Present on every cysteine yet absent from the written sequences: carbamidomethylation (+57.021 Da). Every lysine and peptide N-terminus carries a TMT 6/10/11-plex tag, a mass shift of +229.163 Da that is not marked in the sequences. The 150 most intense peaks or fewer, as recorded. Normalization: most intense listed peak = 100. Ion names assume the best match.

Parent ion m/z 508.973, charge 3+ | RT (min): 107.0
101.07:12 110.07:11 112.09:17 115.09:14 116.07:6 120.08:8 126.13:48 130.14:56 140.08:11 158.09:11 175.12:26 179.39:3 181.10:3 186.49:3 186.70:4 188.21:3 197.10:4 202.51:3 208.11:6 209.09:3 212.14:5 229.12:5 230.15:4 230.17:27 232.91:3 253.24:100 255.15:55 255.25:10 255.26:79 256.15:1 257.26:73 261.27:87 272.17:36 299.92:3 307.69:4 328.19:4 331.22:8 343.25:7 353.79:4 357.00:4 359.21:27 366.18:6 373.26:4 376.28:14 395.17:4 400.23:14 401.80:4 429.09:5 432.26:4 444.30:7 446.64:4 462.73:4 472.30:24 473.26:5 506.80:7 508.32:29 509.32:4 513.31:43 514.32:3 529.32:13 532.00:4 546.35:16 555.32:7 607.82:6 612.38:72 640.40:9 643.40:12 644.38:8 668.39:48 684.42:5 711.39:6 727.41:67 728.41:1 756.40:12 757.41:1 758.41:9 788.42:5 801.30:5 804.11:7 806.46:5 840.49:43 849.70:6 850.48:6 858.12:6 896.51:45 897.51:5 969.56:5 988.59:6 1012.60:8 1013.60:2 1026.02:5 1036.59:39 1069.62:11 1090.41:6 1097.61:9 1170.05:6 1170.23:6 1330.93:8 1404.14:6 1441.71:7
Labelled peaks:
612.38  y_5
727.41  y_6
130.14  reporter
255.15  y_2-NH3
126.13  reporter
668.39  b_4-NH3
896.51  b_6-NH3
840.49  y_7
513.31  y_4
1036.59  y_9-NH3
272.17  y_2
359.21  b_1
230.17  tag ion
175.12  y_1
472.30  b_2
112.09  R-NH3 immonium
400.23  y_3
529.32  b_3
101.07  Q immonium
158.09  y_1-NH3
331.22  a_1
1012.60  b_7
444.30  a_2
506.80  b_7 2+
897.51  b_6-NH3 M+1
229.12  int ID
328.19  int IDV
514.32  y_4 M+1
1013.60  b_7 M+1
256.15  y_2-NH3 M+1
728.41  y_6 M+1
First choice: EIGRIDVLQPR (high)
Molecular formula: C64[13C]4H118N19[15N]O19; Intensity explained: 50%; Bond coverage: 10 of 10; From protein: Short-chain collagen C4-like (MGAL_10B013661, A0A8B6FC70); Location: 32-42; Species: Mytilus galloprovincialis; Precursor neutral mass: 1523.897 Da

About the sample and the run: Sample organism: Mytilus galloprovincialis. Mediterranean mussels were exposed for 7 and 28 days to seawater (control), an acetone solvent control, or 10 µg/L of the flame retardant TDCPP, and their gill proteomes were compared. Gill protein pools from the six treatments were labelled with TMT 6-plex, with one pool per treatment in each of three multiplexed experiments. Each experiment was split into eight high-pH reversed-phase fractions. The sample: run type: fraction series; material: gills; mixed conditions: control, solvent control (acetone) and TDCPP 10 µg/L at 7 and 28 days; extract: high pH reversed-phase peptide fraction; fraction: fraction 5. Cleaved with trypsin. Instrument for these spectra: LTQ Orbitrap Elite.